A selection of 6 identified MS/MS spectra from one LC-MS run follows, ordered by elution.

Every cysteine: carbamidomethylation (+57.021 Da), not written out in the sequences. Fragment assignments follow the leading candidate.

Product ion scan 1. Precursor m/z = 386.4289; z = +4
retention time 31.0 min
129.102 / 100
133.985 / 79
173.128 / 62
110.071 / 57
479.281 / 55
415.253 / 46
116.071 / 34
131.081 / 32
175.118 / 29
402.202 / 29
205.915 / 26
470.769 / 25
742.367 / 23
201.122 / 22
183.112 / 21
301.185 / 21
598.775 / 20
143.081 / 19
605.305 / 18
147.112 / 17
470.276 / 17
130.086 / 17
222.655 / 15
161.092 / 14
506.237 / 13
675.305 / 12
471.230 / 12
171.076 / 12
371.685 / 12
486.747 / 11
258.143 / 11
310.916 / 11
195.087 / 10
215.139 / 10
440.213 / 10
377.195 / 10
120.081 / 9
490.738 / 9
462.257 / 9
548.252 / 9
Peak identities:
mz,ion
175.118,y1
377.195,y3
506.237,y4
605.305,y5
742.367,y6
371.685,y6²⁺
440.213,y7²⁺
490.738,y8²⁺
548.252,y9²⁺
598.775,y10²⁺
171.076,b2-H2O
161.092,a2
110.071,imm. H
Peptide matches: {"STSATDTHHVEMAR": "99%"}
Molecular formula: C61H99N21O24S
Theoretical neutral mass: 1541.6893 Da
Precursor mass error: -1.8 ppm

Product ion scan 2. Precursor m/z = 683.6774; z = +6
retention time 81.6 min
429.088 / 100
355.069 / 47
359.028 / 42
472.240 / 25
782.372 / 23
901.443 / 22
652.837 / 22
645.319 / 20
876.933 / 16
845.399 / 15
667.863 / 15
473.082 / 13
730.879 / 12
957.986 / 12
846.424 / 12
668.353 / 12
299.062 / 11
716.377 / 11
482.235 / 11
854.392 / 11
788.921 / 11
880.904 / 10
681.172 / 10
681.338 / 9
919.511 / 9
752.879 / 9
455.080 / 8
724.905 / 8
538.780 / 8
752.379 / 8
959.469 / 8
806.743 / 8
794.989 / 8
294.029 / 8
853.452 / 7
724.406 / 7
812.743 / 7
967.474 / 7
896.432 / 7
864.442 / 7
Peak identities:
mz,ion
645.319,y6
845.399,y8
782.372,y14²⁺
896.432,y16²⁺
482.235,b4
667.863,b12²⁺
724.406,b13²⁺
788.921,b14²⁺
853.452,b15²⁺
919.511,b8-H2O
724.905,b13²⁺ isotope
Peptide matches: {"KSEHLSVRPQTALEENETQKEVPQDQHLEAPADQSK": "90%"}
Molecular formula: C172H278N52O64
Theoretical neutral mass: 4096.0097 Da
Precursor mass error: +2.7 ppm

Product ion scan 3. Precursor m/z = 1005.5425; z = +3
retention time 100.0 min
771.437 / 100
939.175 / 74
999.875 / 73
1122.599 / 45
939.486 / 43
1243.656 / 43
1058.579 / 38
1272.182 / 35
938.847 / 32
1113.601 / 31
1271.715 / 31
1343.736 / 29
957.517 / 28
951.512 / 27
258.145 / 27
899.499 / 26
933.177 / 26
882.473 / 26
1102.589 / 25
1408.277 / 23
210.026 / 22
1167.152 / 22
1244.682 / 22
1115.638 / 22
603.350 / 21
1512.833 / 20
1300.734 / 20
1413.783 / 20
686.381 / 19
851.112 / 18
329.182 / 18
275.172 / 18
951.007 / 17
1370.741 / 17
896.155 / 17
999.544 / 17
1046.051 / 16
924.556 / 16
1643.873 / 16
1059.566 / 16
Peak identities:
mz,ion
275.172,y2
603.350,y5
771.437,y7
899.499,y8
1243.656,y11
686.381,y12²⁺
1046.051,y19²⁺
1102.589,y20²⁺
1271.715,y23²⁺
1343.736,y25²⁺
896.155,y25³⁺
938.847,y26³⁺
329.182,b3
924.556,b9
1413.783,b14
1512.833,b15
1643.873,b16
951.007,b18²⁺
1058.579,b20²⁺
1122.599,b21²⁺
1370.741,b26²⁺
258.145,y2-NH3
882.473,y8-NH3
1113.601,b21-H2O²⁺
999.544,parent-H2O³⁺
999.875,parent-NH3³⁺
939.175,y26³⁺ isotope
951.512,b18²⁺ isotope
Peptide matches: {"SIQSGPLKISSVSEVMKESKQPASQLQK": "90%"}
Molecular formula: C129H224N36O44S
Theoretical neutral mass: 3013.6118 Da
Precursor mass error: -2.0 ppm

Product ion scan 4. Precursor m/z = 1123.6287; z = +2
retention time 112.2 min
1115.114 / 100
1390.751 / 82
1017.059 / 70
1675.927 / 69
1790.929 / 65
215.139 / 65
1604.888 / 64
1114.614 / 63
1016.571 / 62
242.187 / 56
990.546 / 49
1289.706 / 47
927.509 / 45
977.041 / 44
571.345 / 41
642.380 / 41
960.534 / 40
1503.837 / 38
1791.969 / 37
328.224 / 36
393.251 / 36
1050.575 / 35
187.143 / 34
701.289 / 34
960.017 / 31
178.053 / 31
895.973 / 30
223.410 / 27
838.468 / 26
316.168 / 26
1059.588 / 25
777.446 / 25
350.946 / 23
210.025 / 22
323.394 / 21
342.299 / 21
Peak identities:
mz,ion
393.251,y3
990.546,y8
1289.706,y11
1390.751,y12
1503.837,y13
1604.888,y14
1675.927,y15
838.468,y15²⁺
1790.929,y16
895.973,y16²⁺
960.017,y17²⁺
1016.571,y18²⁺
215.139,b2
328.224,b3
571.345,b5
642.380,b6
927.509,b17²⁺
977.041,b18²⁺
1050.575,b19²⁺
187.143,a2
1114.614,parent-H2O²⁺
1115.114,parent-NH3²⁺
242.187,internal LK
Peptide matches: {"TILKDATLTALDRGQQQVFK": "99%"}
Molecular formula: C99H168N28O31
Theoretical neutral mass: 2245.2430 Da
Precursor mass error: -0.1 ppm

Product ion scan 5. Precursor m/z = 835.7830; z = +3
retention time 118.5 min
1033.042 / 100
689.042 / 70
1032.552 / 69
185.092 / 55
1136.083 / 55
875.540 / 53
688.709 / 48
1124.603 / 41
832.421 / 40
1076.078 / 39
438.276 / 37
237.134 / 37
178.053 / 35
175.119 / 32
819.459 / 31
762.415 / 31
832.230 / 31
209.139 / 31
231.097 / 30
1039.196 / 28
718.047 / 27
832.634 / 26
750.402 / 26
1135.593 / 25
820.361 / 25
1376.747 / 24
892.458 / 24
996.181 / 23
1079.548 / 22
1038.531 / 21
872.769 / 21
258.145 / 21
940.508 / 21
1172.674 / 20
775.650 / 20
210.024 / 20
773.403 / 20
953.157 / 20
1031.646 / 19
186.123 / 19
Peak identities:
mz,ion
875.540,y7
438.276,y7²⁺
1031.646,y9
1376.747,y12
762.415,y13²⁺
940.508,y17²⁺
1032.552,y19²⁺
1076.078,y20²⁺
1124.603,y21²⁺
258.145,b3
Peptide matches: {"VASPSPSGSVLFTDEGVPKFLSRK": "90%"}
Molecular formula: C113H181N29O35
Theoretical neutral mass: 2504.3275 Da
Precursor mass error: -0.1 ppm

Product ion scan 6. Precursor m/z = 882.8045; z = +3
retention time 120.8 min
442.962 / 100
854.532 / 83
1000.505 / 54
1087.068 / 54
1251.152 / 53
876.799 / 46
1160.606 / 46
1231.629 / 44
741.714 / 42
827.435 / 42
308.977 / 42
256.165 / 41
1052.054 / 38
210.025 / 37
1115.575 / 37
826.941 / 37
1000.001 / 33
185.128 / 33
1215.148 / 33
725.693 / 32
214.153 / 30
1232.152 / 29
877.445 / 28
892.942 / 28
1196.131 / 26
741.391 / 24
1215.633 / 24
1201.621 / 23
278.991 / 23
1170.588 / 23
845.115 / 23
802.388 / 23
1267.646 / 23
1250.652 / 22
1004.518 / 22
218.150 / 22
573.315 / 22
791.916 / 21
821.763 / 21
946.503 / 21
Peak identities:
mz,ion
218.150,y2
573.315,y10²⁺
1087.068,y19²⁺
1160.606,y20²⁺
1196.131,y21²⁺
1231.629,y22²⁺
845.115,y23³⁺
185.128,b2
256.165,b3
1215.148,b22²⁺
1250.652,b23²⁺
876.799,parent-H2O³⁺
1251.152,b23²⁺ isotope
Peptide matches: {"LAAAFAVSRLEQDEYALRSHSLAK": "90%"}
Molecular formula: C117H188N34O36
Theoretical neutral mass: 2645.3925 Da
Precursor mass error: -0.3 ppm

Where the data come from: Species in the dataset: Homo sapiens and Mus musculus. The sample was digested using trypsin. The data come from Q Exactive.